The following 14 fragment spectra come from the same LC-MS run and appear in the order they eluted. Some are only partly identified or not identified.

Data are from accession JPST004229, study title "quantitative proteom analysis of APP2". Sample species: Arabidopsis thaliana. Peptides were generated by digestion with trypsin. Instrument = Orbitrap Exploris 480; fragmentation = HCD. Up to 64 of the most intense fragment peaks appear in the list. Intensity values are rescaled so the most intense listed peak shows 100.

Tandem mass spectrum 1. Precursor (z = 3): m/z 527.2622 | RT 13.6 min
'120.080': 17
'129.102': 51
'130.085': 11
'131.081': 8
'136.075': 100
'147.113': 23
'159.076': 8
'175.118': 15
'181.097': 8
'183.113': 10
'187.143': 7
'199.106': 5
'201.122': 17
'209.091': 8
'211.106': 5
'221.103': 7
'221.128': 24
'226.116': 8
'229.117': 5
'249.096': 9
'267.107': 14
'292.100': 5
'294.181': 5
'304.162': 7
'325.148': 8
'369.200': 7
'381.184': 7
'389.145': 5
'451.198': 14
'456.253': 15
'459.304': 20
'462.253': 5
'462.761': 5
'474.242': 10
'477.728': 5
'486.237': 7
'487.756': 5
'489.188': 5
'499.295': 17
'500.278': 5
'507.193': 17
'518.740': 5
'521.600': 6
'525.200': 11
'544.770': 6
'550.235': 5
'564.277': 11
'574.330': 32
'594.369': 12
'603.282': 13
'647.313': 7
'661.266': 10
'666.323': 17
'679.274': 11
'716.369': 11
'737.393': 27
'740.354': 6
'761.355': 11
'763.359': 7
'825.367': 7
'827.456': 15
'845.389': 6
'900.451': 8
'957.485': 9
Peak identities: 175.12 y1 +R, 474.24 y4 +NGQ, 603.28 y5 +E, 716.37 y6 +L, 544.77 y9(2+) +DKE, 666.32 y11(2+) +KD, 221.13 a2, 120.08 imm(F)
Potential peptides: {"TFKDDKELENGQR": "90%"}
Modified residues: none
Bond coverage: 6 of 12
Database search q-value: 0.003
Observed mass: 1578.765 Da
Residues the ladder does not order: T1-F2, K3-D4, D5-E7, N10-Q12

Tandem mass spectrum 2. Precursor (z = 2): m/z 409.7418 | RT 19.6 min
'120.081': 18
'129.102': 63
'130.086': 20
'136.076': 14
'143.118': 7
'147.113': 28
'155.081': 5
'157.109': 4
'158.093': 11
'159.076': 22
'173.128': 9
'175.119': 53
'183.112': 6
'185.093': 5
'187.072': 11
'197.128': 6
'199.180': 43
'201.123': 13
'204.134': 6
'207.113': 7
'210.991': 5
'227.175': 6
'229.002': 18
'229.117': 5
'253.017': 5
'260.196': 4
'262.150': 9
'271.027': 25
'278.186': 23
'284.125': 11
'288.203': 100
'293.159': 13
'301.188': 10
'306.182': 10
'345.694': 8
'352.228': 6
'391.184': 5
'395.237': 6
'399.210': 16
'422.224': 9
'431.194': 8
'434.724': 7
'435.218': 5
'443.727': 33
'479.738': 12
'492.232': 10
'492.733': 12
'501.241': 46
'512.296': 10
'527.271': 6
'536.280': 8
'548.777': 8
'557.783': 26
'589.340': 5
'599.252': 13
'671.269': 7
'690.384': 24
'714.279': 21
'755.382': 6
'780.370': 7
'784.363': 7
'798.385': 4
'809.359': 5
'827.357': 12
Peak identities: 147.11 y1 +K, 260.20 y2 +L, 690.38 y6, 345.69 y6(2+), 129.10 y1-18, 130.09 y1-17, 120.08 imm(F)
Potential peptides: {"KPADFLK": "60%"}
Observed mass: 817.469 Da

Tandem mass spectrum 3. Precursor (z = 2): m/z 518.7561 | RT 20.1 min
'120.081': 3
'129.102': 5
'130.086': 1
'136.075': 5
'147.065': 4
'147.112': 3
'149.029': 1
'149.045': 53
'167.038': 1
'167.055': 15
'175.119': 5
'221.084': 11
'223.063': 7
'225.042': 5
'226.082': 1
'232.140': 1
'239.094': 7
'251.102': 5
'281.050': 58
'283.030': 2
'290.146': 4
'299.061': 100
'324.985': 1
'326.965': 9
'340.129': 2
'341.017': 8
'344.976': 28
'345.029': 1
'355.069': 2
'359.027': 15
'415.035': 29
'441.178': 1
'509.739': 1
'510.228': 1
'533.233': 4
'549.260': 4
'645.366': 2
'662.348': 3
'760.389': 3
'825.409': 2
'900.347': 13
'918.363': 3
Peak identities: 175.12 y1 +R, 549.26 y5, 662.35 y6 +L, 825.41 y7 +Y, 136.08 imm(Y)
Potential peptides: {"NPYLSEGTR": "90%"}
Modified residues: none
Bond coverage: 4 of 8
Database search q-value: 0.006
Observed mass: 1035.498 Da
Residues the ladder does not order: N1-P2, S5-T8

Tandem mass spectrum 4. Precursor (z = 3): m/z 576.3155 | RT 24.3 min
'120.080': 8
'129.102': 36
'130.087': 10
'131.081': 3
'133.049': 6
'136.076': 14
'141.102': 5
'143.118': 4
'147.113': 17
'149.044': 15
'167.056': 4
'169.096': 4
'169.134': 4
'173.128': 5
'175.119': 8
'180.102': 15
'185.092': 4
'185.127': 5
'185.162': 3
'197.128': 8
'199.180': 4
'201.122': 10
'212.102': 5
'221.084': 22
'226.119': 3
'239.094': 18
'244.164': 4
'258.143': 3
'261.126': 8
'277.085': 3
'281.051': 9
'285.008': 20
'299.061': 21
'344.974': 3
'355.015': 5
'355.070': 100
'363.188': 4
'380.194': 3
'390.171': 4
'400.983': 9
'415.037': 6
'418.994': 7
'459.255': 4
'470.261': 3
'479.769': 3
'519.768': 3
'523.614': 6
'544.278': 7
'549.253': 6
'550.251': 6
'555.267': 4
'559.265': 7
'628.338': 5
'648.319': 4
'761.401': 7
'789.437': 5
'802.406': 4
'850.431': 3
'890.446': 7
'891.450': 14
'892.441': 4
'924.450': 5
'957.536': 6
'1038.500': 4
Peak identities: 147.11 y1 +K, 459.26 y4 +PQS, 789.44 y7 +TTK, 957.54 y9 +PA, 628.34 y12(2+) +SPN, 201.12 b2 +LS, 129.10 y1-18, 130.09 y1-17, 470.26 y9-18(2+), 850.43 b9-17, 173.13 a2
Potential peptides: {"LSTGLSPNPATTKPQSK": "90%"}
Modified residues: none
Bond coverage: 6 of 16
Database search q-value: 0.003
Observed mass: 1725.925 Da
Residues the ladder does not order: L1-S2, T3-L5, S6-N8, P9-A10, T11-K13, P14-S16
Probably co-isolated: LM[Oxidation]ELVGESEK/2 at m/z 575.79, with 261.13 b2, 363.19 y3, 390.17 b3, 549.25 y5, 648.32 y6, 761.40 y7, 890.45 y8

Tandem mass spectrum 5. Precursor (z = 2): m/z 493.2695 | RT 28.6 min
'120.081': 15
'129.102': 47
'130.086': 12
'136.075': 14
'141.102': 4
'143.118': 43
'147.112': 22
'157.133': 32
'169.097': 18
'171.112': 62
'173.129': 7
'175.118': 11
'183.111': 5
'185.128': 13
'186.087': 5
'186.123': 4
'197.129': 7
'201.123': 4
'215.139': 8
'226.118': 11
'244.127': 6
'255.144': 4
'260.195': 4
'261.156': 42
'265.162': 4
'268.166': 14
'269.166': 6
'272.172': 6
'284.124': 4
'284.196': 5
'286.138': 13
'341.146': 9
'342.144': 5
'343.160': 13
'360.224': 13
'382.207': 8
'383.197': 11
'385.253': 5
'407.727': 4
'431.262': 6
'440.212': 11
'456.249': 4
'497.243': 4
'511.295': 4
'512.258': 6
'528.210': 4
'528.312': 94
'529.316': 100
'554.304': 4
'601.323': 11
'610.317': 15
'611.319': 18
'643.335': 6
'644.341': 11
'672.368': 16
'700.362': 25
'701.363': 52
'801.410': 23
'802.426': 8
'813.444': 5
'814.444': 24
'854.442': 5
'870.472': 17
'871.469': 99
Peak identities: 175.12 y1 +R, 272.17 y2 +P, 385.25 y3 +I, 601.32 y5 +SE, 672.37 y6 +A, 801.41 y7 +E, 185.13 b2 +AL, 255.14 y2-17, 157.13 a2
Potential peptides: {"ALEASEIPR": "90%"}
Modified residues: none
Bond coverage: 6 of 8
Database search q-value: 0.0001
Observed mass: 984.524 Da
Residues the ladder does not order: A1-L2, S5-E6
Probably co-isolated: IGLGDPAVNK/2 at m/z 492.28, with 147.11 y1, 171.11 b2, 261.16 y2, 284.20 b3, 360.22 y3, 431.26 y4, 528.31 y5, 643.34 y6, 700.36 y7, 813.44 y8

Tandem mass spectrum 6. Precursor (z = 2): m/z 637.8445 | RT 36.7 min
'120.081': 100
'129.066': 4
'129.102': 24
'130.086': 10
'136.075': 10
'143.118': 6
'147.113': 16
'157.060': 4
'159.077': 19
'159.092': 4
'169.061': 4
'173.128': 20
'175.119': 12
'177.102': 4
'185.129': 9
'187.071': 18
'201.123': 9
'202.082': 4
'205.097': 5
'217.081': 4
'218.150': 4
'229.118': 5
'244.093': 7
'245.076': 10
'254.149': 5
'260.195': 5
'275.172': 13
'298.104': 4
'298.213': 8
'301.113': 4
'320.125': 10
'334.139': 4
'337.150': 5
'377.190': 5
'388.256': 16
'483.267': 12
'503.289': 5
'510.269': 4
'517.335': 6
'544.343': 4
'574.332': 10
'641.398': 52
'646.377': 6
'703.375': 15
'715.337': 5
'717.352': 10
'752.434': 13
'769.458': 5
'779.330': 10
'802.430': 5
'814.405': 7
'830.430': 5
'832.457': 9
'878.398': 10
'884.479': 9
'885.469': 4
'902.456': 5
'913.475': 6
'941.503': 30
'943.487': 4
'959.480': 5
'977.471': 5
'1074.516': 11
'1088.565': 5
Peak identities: 175.12 y1 +R, 779.33 y7, 878.40 y8 +V, 977.47 y9 +V, 185.13 b2 +LA, 298.21 b3 +I, 715.34 y7-64, 814.41 y8-64, 913.48 y9-64
Potential peptides: {"LAIVVSSPDM[Oxidation]AR": "90%"}
Modified residues: oxidation on M10
Bond coverage: 5 of 11
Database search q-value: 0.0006
Observed mass: 1273.674 Da
Residues the ladder does not order: L1-A2, S6-A11
Probably co-isolated: DAFGDQPGVLGAK/2 at m/z 637.82, with 147.11 y1, 187.07 b2, 218.15 y2, 275.17 y3, 334.14 b3, 388.26 y4, 544.34 y6, 641.40 y7, 769.46 y8, 884.48 y9, 941.50 y10

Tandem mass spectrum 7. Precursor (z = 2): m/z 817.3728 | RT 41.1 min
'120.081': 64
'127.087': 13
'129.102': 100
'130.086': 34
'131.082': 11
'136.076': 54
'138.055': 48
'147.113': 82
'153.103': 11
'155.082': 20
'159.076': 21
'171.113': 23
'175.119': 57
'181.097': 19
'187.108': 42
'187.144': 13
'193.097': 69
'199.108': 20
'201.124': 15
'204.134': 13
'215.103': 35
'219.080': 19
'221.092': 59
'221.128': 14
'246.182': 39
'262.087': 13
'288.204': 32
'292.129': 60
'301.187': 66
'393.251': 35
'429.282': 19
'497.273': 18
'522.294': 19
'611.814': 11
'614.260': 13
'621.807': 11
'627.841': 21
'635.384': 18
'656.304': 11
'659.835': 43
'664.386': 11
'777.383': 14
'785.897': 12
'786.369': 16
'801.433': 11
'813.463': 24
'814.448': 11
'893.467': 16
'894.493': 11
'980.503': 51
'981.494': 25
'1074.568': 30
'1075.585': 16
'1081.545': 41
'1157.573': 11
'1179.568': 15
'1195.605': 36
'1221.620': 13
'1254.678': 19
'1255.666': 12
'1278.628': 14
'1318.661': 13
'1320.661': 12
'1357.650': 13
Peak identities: 147.11 y1 +K, 246.18 y2 +V, 393.25 y3 +F, 522.29 y4 +E, 635.38 y5 +L, 893.47 y7 +EE, 980.50 y8 +S, 1081.55 y9 +T, 1195.61 y10 +N, 221.09 b2 +GY, 292.13 b3 +A, 129.10 y1-18, 130.09 y1-17, 1278.63 y11-64, 193.10 a2, 120.08 imm(F), 136.08 imm(Y)
Potential peptides: {"GYAM[Oxidation]NTSEELEFVK": "99%"}
Modified residues: oxidation on M4
Bond coverage: 11 of 13
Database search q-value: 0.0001
Observed mass: 1632.731 Da
Residues the ladder does not order: G1-Y2

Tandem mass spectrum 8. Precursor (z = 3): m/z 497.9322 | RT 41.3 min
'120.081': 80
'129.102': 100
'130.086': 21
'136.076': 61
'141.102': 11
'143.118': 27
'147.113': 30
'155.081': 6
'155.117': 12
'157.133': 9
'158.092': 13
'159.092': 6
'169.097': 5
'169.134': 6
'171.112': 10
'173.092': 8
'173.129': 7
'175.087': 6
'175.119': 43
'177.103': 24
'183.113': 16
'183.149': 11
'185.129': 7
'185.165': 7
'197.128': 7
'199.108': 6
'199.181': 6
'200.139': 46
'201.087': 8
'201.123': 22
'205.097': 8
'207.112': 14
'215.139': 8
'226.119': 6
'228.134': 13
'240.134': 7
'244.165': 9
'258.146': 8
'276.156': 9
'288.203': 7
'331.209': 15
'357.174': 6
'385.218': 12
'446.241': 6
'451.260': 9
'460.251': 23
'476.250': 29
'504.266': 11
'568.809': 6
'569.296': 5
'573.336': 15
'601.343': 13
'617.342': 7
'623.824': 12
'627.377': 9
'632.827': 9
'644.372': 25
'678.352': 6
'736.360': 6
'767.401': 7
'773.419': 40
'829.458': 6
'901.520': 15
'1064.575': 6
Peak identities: 175.12 y1 +R, 331.21 y3 +GV, 460.25 y4 +E, 573.34 y5 +L, 644.37 y6 +A, 773.42 y7 +E, 901.52 y8 +K, 451.26 y8(2+), 1064.58 y9 +Y, 632.83 y11(2+) +EA, 228.13 b2 +NL, 357.17 b3 +E, 158.09 y1-17, 623.82 y11-18(2+), 200.14 a2, 136.08 imm(Y)
Potential peptides: {"NLEAYKEALEGVR": "99%"}
Modified residues: none
Bond coverage: 10 of 12
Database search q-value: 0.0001
Observed mass: 1490.775 Da
Residues the ladder does not order: N1-L2, G11-V12

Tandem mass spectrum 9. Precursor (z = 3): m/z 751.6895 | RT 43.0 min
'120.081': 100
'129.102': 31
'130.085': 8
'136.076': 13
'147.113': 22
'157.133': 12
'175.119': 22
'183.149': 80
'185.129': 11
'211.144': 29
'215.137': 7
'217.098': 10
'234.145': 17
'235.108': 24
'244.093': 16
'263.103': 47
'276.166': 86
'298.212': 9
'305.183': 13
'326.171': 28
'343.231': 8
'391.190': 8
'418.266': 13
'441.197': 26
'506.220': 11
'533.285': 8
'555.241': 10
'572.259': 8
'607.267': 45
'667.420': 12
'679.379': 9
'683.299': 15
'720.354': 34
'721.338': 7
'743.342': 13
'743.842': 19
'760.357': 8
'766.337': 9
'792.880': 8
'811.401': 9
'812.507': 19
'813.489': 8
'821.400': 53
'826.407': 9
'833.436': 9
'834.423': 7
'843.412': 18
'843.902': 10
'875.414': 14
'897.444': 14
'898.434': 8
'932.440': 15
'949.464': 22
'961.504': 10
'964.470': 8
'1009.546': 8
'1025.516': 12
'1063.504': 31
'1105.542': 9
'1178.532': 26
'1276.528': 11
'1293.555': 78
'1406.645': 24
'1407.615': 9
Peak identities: 147.11 y1 +K, 234.15 y2 +S, 305.18 y3 +A, 418.27 y4 +L, 533.29 y5 +D, 760.36 y13(2+), 875.41 y15(2+) +TE, 263.10 b2 +FD, 129.10 y1-18, 130.09 y1-17, 898.43 y8-18, 843.41 y15-64(2+), 235.11 a2, 244.09 internal DAG, 120.08 imm(F)
Potential peptides: {"FDAGLTESQM[Oxidation]IQHM[Oxidation]VDLASK": "90%"}
Modified residues: oxidation on M10 and oxidation on M14
Bond coverage: 8 of 19
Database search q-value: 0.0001
Observed mass: 2252.047 Da
Residues the ladder does not order: F1-D2, A3-L5, T6-E7, S8-V15

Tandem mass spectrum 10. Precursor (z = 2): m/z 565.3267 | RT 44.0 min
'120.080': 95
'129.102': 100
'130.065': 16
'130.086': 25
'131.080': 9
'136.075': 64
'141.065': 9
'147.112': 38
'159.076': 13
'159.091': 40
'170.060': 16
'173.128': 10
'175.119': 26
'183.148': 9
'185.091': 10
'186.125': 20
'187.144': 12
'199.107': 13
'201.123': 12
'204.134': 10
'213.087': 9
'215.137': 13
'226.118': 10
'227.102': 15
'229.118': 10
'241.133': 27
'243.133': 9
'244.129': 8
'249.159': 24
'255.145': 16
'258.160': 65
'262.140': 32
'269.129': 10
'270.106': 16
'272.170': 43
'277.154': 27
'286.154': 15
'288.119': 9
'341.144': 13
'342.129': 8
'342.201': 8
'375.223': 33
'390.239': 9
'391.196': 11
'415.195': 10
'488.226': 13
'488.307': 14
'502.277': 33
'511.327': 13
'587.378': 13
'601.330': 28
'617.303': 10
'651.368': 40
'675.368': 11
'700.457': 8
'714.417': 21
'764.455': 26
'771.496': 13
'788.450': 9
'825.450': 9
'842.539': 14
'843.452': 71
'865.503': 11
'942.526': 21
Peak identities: 147.11 y1 +K, 587.38 y5, 700.46 y6 +I, 771.50 y7 +A, 842.54 y8 +A, 159.08 b2 +AS, 288.12 b3 +E, 129.10 y1-18, 130.09 y1-17, 141.07 b2-18, 270.11 b3-18, 341.14 b4-18, 131.08 a2
Potential peptides: {"ASEAAILEVVK": "90%"}
Modified residues: none
Bond coverage: 6 of 10
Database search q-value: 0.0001
Observed mass: 1128.639 Da
Residues the ladder does not order: A1-S2, L7-V10
Probably co-isolated: FKDPENTTLYILDK/3 at m/z 566.30, with 262.14 y2, 375.22 y3, 391.20 b3, 488.31 y4, 651.37 y5, 764.46 y6, 865.50 y7

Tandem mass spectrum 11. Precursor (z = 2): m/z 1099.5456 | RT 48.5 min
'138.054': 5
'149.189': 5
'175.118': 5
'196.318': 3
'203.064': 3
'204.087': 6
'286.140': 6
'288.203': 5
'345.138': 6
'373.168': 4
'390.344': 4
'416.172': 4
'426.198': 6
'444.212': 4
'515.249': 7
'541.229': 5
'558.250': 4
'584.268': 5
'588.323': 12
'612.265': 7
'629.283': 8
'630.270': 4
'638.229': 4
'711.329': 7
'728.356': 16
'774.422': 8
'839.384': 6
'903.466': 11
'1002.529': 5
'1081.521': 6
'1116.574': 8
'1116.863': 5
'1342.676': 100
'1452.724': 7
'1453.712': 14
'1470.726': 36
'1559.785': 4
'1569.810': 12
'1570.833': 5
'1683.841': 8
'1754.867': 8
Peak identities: 175.12 y1 +R, 288.20 y2 +L, 588.32 y4 +WN, 774.42 y6 +SV, 903.47 y7 +E, 1002.53 y8 +V, 1116.57 y9 +N, 1342.68 y11 +PE, 1470.73 y12 +Q, 1569.81 y13 +V, 1683.84 y14 +N, 1754.87 y15 +A, 286.14 b3 +AVD, 373.17 b4 +S, 444.21 b5 +A, 515.25 b6 +A, 629.28 b7 +N, 728.36 b8 +V, 1452.72 y12-18, 1453.71 y12-17, 426.20 b5-18, 612.27 b7-17, 711.33 b8-17, 839.38 b9-17, 203.06 internal DS, 345.14 internal DSAA
Potential peptides: {"AVDSAANVQPENVESVWNLR": "99%"}
Modified residues: none
Bond coverage: 14 of 19
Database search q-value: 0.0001
Observed mass: 2197.077 Da
Residues the ladder does not order: A1-D3, P10-E11, S15-V16, W17-N18

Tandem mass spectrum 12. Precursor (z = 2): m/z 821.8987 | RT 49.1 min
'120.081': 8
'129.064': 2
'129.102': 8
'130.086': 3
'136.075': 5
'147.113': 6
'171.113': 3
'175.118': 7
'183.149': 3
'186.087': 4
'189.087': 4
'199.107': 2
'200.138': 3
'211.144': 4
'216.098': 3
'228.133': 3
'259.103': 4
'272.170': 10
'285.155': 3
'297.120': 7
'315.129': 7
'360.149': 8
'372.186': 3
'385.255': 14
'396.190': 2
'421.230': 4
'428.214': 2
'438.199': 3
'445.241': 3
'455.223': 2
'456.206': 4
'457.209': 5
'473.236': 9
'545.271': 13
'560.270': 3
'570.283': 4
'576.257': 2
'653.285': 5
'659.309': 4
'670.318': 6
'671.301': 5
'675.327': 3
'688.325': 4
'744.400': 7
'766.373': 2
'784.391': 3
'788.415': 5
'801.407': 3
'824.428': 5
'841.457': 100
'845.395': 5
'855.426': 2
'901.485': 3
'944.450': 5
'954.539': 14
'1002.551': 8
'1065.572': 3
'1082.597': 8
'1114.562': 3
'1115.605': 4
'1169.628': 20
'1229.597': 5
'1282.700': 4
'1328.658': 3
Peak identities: 147.11 y1 +K, 545.27 y4 +PWD, 659.31 y5 +N, 845.40 y6 +W, 944.45 y7 +V, 1114.56 y9 +AV, 1229.60 y10 +D, 1328.66 y11 +V, 315.13 b3 +EGQ, 129.10 y1-18, 130.09 y1-17, 297.12 b3-18, 396.19 b4-18
Potential peptides: {"EGQVDAVVWNPWDK": "99%"}
Modified residues: none
Bond coverage: 8 of 13
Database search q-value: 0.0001
Observed mass: 1641.783 Da
Residues the ladder does not order: E1-Q3, A6-V7, P11-D13
Probably co-isolated: TSGNLSQIPPFDIPR/2 at m/z 821.43, with 175.12 y1, 189.09 b2, 272.17 y2, 360.15 b4, 385.26 y3, 473.24 b5, 560.27 b6, 688.33 b7, 744.40 y6, 801.41 b8, 841.46 y7, 954.54 y8, 1082.60 y9, 1169.63 y10

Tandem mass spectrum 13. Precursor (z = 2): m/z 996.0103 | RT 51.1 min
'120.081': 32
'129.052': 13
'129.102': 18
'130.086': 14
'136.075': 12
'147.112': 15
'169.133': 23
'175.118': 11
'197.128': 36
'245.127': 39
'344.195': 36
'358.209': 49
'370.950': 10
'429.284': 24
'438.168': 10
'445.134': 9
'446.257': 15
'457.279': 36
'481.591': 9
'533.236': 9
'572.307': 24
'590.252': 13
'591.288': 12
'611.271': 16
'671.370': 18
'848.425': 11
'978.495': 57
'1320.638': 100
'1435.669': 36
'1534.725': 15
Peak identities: 147.11 y1 +K, 611.27 y5, 1320.64 y12, 1435.67 y13 +D, 1534.73 y14 +V, 197.13 b2 +VP, 344.20 b3 +F, 457.28 b4 +L, 671.37 b6 +VD, 129.10 y1-18, 130.09 y1-17, 169.13 a2, 429.28 a4, 245.13 internal PF, 358.21 internal PFL, 572.31 internal PFLVD, 120.08 imm(F), 136.08 imm(Y)
Potential peptides: {"VPFLVDPNTGVQLGDYEK": "90%"}
Modified residues: none
Bond coverage: 7 of 17
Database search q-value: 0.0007
Observed mass: 1990.006 Da
Residues the ladder does not order: V1-P2, P7-L13, G14-E17

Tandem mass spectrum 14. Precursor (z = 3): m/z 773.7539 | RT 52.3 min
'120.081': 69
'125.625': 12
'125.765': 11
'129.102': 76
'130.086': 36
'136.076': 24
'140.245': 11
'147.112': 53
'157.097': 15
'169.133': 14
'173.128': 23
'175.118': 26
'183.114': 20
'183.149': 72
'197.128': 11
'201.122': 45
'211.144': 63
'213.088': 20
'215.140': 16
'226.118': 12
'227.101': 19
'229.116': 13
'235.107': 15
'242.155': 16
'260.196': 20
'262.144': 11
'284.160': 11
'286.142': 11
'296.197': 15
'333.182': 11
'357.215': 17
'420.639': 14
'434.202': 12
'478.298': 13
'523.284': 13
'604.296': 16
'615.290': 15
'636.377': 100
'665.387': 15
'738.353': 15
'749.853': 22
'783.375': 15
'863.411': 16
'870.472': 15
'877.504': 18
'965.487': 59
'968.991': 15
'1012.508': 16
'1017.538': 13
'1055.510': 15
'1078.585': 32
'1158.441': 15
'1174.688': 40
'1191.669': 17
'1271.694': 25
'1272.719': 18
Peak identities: 147.11 y1 +K, 260.20 y2 +I, 478.30 y4 +FA, 877.50 y8, 1174.69 y11 +PSL, 636.38 y12(2+) +P, 201.12 b2 +VT, 129.10 y1-18, 130.09 y1-17, 183.11 b2-18, 296.20 b3-18, 173.13 a2, 523.28 internal PPSLQ, 120.08 imm(F)
Potential peptides: {"VTISPTSTSSSPPSLQGLTFAIK": "90%"}
Modified residues: none
Bond coverage: 7 of 22
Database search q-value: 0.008
Observed mass: 2318.240 Da
Residues the ladder does not order: V1-T2, I3-S11, P13-L15, Q16-T19, F20-A21